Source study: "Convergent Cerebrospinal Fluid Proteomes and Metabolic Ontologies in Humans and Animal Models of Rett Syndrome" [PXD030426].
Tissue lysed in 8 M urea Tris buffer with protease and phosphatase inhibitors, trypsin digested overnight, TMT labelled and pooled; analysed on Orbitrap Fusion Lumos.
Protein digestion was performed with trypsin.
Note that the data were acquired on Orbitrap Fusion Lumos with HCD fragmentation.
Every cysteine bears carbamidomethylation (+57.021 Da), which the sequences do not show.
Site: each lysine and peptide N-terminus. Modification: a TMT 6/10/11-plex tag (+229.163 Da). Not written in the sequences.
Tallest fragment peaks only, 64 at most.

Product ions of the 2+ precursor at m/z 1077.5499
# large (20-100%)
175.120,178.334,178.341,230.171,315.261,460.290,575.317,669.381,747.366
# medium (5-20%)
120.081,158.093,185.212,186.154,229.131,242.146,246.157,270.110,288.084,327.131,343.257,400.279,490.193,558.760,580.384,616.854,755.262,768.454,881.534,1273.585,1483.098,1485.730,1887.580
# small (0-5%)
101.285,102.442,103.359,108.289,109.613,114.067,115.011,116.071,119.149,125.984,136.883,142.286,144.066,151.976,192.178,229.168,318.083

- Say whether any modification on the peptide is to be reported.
  No, none to report.

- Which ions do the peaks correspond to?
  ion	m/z
cleaved tag	230.171
y4	460.290
y7	747.366
b5	669.381
a1	315.261
y1	175.120
y5	575.317
b1	343.257
int GPGD	327.131
b7	881.534
y13	1485.730
int PGD	270.110
b2	400.279
y2-NH3	229.131
y2	246.157
y1-NH3	158.093
int DGD	288.084
b6	768.454
imm. F	120.081
y11	1273.585

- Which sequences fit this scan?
  1) IGPGDVLTFYDGDDLTAR | confident

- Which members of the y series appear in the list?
  y1, y2, y4, y5, y7, y11 and y13.

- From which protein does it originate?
  Seizure protein 6 homolog (SEZ6, Q53EL9, Homo sapiens), residues 640 to 657.

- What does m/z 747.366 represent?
  The ion y7 accounts for m/z 747.366: the last 7 residues (GDDLTAR), charge 1+.